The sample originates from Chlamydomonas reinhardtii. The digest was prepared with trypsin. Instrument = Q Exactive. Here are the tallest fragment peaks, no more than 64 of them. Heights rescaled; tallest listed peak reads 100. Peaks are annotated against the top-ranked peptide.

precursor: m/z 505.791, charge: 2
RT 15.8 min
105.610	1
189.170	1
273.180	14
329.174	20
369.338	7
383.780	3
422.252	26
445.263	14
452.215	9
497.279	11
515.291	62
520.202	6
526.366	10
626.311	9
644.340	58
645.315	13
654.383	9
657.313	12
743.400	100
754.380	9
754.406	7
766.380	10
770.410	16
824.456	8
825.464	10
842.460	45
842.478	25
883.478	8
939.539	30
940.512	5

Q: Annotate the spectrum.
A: 515.291 [y5] | 644.340 [y6 +E] | 743.400 [y7 +V] | 842.478 [y8 +V] | 939.539 [y9 +P] | 824.456 [y8-H2O] | 825.464 [y8-NH3] | 497.279 [parent-NH3++]

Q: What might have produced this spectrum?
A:
#1 APVVEAATPR (99%)

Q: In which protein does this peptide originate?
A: Abnormal spindle-like microcephaly-associated protein ASH domain-containing protein (CHLRE_07g354551v5, A0A2K3DLJ2), residues 2143 to 2152.

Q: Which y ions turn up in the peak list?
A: y5, y6, y7, y8 and y9.

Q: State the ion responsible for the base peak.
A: m/z 743.400, ion y7, the last 7 residues (VEAATPR), charge 1+.